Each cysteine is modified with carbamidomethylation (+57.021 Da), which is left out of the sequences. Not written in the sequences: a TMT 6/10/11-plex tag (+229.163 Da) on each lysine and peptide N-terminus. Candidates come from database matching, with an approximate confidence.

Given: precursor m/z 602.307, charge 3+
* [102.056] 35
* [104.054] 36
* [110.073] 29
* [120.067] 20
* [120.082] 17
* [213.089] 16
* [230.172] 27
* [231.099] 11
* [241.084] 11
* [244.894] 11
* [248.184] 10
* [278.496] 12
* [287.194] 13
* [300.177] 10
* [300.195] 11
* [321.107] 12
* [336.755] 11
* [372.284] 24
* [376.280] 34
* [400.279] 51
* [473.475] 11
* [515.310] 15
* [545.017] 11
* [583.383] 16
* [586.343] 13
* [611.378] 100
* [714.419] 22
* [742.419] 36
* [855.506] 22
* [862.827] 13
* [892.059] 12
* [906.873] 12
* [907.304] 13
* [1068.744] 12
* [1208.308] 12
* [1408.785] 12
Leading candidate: GIPNMLLNDEETET, probability 90%
Bonds covered: 6 of 13
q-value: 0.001
Observed mass: 1803.899 Da
Fragment matches:
* [102.056] 35 y1-H2O
* [104.054] 36 immonium M
* [110.073] 29 ?
* [120.067] 20 y1
* [120.082] 17 ?
* [213.089] 16 ?
* [230.172] 27 cleaved tag
* [231.099] 11 y2-H2O
* [241.084] 11 ?
* [244.894] 11 ?
* [248.184] 10 ?
* [278.496] 12 ?
* [287.194] 13 b1
* [300.177] 10 ?
* [300.195] 11 ?
* [321.107] 12 ?
* [336.755] 11 ?
* [372.284] 24 a2
* [376.280] 34 ?
* [400.279] 51 b2
* [473.475] 11 ?
* [515.310] 15 ?
* [545.017] 11 ?
* [583.383] 16 a4
* [586.343] 13 ?
* [611.378] 100 b4
* [714.419] 22 a5
* [742.419] 36 b5
* [855.506] 22 b6
* [862.827] 13 ?
* [892.059] 12 ?
* [906.873] 12 ?
* [907.304] 13 ?
* [1068.744] 12 ?
* [1208.308] 12 ?
* [1408.785] 12 ?

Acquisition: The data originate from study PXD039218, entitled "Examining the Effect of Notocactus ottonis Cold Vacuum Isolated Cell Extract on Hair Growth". Proteins were subjected to digestion with trypsin. Acquisition: HCD on Q Exactive.